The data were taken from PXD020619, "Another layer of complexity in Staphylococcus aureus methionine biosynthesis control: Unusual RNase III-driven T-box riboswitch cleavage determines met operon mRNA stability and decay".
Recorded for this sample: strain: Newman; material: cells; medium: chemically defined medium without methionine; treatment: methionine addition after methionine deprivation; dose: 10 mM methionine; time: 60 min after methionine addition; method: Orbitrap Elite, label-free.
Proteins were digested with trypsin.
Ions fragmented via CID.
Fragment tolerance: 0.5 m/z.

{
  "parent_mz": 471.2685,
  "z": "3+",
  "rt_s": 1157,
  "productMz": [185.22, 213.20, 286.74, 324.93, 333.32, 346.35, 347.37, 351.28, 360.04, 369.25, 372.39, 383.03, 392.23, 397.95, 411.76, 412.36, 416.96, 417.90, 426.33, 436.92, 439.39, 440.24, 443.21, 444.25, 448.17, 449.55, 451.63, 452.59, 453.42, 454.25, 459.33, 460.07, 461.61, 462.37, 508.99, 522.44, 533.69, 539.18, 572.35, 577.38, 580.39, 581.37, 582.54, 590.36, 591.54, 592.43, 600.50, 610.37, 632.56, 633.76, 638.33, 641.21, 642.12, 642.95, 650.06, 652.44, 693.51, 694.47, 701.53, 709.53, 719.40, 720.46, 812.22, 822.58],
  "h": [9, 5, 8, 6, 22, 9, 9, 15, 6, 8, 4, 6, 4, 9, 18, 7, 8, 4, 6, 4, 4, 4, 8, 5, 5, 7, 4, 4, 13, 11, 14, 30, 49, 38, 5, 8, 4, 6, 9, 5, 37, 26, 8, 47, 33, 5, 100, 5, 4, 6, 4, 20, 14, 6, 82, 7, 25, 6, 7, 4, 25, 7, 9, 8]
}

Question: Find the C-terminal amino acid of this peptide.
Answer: Lysine (K).

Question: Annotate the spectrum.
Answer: 185.22 [a2 or b3(2+)], 213.20 [b2], 346.35 [y3], 347.37 [b6(2+)], 351.28 [b3-H2O or y6-H2O(2+)], 369.25 [b3], 411.76 [b7(2+)], 522.44 [y9(2+)], 572.35 [y5-H2O], 580.39 [b5], 590.36 [y5], 600.50 [y10(2+)], 650.06 [y11(2+)], 693.51 [b6], 694.47 [b6 13C], 719.40 [y6], 720.46 [y6 13C], 822.58 [b7]

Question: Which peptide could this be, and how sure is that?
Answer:
  IVRPNIEEDAKK - 0.99